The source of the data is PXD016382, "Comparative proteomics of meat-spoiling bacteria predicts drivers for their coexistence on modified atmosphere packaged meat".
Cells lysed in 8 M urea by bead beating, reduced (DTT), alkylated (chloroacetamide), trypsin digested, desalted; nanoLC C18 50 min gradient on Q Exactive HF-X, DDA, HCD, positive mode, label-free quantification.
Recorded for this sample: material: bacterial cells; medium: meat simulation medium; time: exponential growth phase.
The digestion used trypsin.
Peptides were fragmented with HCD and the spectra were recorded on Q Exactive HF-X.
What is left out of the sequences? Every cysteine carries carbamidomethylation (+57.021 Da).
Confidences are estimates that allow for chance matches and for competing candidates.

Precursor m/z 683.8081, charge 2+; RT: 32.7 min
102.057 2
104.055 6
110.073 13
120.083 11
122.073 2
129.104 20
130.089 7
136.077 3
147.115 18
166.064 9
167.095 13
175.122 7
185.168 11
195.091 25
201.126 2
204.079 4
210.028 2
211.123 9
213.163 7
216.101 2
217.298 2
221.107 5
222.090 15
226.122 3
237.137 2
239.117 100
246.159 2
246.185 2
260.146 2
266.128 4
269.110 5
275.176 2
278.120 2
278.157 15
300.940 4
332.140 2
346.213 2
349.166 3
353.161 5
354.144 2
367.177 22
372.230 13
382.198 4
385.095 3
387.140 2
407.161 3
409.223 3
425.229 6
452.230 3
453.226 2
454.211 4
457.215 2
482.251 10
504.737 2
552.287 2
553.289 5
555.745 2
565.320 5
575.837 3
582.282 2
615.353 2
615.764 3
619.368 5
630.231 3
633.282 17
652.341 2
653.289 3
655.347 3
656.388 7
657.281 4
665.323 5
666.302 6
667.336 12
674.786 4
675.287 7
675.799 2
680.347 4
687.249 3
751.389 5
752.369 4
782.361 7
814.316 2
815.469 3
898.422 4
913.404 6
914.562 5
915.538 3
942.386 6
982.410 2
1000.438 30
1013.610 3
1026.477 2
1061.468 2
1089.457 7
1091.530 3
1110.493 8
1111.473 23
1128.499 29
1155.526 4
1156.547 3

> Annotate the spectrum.
immonium M 104.055 | immonium H 110.073 | immonium F 120.083 | y1-H2O 129.104 | y1-NH3 130.089 | y1 147.115 | a2 211.123 | QS internal 216.101 | b2-H2O 221.107 | b2 239.117 | y2-H2O 260.146 | HQ internal 266.128 | y2 278.157 | b3-H2O 349.166 | HQS internal 353.161 | b3 367.177 | y3 425.229 | b4 454.211 | y4 482.251 | y5 553.289 | y10-H2O++ 555.745 | y11++ 633.282 | y6 667.336 | y7 782.361 | y8 913.404 | b9 942.386 | y9 1000.438 | a10 1061.468 | b10 1089.457 | y10-H2O 1110.493 | y10-NH3 1111.473 | y10 1128.499

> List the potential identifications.
THQSMDNAGFMK [99%]

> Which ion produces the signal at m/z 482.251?
The ion y4 accounts for m/z 482.251: the last 4 residues (GFMK), charge 1+.